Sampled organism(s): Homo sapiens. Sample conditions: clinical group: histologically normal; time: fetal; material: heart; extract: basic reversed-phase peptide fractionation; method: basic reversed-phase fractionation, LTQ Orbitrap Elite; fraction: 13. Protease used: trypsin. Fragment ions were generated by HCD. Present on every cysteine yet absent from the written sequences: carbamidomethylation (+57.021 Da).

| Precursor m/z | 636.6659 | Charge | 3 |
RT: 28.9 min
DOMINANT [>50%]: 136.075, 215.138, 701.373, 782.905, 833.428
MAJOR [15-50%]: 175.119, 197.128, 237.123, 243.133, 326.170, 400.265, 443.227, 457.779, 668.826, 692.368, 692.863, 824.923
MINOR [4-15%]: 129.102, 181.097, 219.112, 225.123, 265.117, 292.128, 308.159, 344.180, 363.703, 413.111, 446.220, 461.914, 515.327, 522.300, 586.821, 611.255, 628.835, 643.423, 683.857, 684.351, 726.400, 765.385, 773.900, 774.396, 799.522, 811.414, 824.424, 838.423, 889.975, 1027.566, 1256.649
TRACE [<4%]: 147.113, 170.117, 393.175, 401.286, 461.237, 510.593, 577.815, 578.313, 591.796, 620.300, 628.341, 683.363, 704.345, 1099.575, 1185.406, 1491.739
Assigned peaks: 175.119 [y(1)]; 401.286 [y(3)]; 515.327 [y(4)]; 643.423 [y(5)]; 799.522 [y(6)]; 400.265 [y(6)++]; 457.779 [y(7)++]; 522.300 [y(8)++]; 586.821 [y(9)++]; 701.373 [y(11)++]; 782.905 [y(12)++]; 833.428 [y(13)++]; 889.975 [y(14)++]; 243.133 [b(2)]; 344.180 [b(3)]; 577.815 [y(9)-H2O++]; 578.313 [y(9)-NH3++]; 1256.649 [y(10)-NH3]; 628.341 [y(10)-H2O++]; 628.835 [y(10)-NH3++]; 692.368 [y(11)-H2O++]; 692.863 [y(11)-NH3++]; 773.900 [y(12)-H2O++]; 774.396 [y(12)-NH3++]; 824.424 [y(13)-H2O++]; 824.923 [y(13)-NH3++]; 225.123 [b(2)-H2O]; 326.170 [b(3)-H2O]; 215.138 [a(2)]; 237.123 [internal-TY-CO]; 265.117 [internal-TY]; 292.128 [internal-YQ]; 393.175 [internal-TYQ]; 136.075 [immonium Y]
Top candidate: ELTYQTEEDRKNLLR
Certainty: 0.50
Not ruled out: ELTYQTEEDRKNILR (0.50)
Leucine and isoleucine cannot be told apart here.